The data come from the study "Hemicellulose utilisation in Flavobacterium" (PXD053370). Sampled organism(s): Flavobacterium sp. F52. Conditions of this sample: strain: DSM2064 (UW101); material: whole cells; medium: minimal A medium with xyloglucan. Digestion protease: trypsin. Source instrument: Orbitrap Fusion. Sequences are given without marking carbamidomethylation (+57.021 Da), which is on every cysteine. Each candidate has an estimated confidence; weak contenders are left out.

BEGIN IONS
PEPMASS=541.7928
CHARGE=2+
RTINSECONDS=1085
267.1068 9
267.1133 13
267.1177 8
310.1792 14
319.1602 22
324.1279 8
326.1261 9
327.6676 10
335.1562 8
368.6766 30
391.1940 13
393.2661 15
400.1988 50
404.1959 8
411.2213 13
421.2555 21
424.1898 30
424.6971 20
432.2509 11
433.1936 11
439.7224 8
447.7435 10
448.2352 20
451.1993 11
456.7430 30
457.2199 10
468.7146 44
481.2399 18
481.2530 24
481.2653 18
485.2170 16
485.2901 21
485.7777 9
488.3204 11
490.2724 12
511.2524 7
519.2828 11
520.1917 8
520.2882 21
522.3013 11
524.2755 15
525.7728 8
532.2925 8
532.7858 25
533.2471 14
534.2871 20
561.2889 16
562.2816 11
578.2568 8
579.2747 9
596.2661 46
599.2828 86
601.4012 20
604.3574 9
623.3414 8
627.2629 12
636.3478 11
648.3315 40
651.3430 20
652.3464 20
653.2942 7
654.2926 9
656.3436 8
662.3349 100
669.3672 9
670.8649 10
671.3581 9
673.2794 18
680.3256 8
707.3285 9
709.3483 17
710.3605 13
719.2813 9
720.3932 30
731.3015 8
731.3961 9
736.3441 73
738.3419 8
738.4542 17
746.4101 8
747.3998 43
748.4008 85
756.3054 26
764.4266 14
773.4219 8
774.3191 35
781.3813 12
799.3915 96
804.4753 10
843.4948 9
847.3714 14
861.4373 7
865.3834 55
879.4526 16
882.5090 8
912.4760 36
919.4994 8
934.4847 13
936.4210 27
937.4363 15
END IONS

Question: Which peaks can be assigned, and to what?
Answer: 319.16 y3 | 391.19 y7-H2O 2+ | 400.20 y7 2+ | 421.26 b4 | 456.74 y8 2+ | 481.24 int. LHTE | 522.30 b5 | 532.79 precursor-H2O 2+ | 561.29 y5 | 651.34 b6 | 662.33 y6 | 746.41 b7-H2O | 764.43 b7 | 781.38 y7-H2O | 799.39 y7 | 861.44 b8-H2O | 879.45 b8 | 912.48 y8

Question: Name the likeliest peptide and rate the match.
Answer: GILHTEIDGK (prob. 85%); else GLLHTEIDGK (prob. 15%)

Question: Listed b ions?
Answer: b4, b5, b6, b7 and b8.

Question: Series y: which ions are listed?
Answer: y3, y5, y6, y7 and y8.

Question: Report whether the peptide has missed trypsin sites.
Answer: Zero missed sites.

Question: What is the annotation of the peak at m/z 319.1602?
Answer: You are looking at y3 at m/z 319.1602, which corresponds to the last 3 residues (DGK), charge 1+.